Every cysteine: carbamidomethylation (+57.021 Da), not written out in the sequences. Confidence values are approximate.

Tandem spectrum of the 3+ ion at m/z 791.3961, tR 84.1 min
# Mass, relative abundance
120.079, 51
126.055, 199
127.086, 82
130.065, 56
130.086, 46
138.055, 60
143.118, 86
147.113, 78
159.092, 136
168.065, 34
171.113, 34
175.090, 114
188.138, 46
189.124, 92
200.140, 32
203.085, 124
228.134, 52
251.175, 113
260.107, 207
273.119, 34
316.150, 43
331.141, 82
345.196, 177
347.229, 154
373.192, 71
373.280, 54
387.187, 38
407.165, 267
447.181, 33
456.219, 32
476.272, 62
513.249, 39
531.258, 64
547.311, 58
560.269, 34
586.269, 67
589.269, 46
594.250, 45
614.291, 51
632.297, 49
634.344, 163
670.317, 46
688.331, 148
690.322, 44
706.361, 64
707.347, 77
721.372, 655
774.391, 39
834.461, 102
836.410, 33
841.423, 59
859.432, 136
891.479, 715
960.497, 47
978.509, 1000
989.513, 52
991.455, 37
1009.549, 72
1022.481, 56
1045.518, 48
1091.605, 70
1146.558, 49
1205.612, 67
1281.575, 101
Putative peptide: AMGITDVFSSSANLSGISSAESLK
Match probability: 99%
Modifications: none
Formula: C100H166N26O38S
Calculated monoisotopic mass: 2371.1577 Da
Mass error: +3.7 ppm
Explained intensity: 65%
Bonds covered: 15 of 23
Protein: Ovalbumin (SERPINB14, P01012)
Position in protein: 300-323
Species: Gallus gallus
Neutral mass: 2371.166 Da
Specificity: one end was not made by the enzyme
Explained peaks: 978.509 y10 | 891.479 y9 | 721.372 y7 | 260.107 b3 | 345.196 a4 | 634.344 y6 | 347.229 y3 | 688.331 b7 | 203.085 b2 | 175.090 a2 | 834.461 y8 | 1281.575 b13 | 143.118 int GI-28 | 147.113 y1 | 373.192 b4 | 1091.605 y11 | 476.272 y4 | 547.311 y5 | 228.134 int NL | 120.079 imm(F) | 960.497 y10-18 | 670.317 b7-18 | 589.269 b6 | 130.086 y1-17 | 316.150 int TDV | 387.187 int GITD | 991.455 b10-18 | 171.113 int GI | 273.119 int SAN | 200.140 int NL-28

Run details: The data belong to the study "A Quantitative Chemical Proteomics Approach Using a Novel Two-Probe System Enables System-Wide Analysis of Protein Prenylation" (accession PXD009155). Species in the dataset: Homo sapiens and Mus musculus. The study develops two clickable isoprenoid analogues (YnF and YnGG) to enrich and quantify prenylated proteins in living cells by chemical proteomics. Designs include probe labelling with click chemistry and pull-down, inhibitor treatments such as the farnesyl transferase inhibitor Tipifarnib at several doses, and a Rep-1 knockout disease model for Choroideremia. Digestion was done with trypsin. The data come from Q Exactive.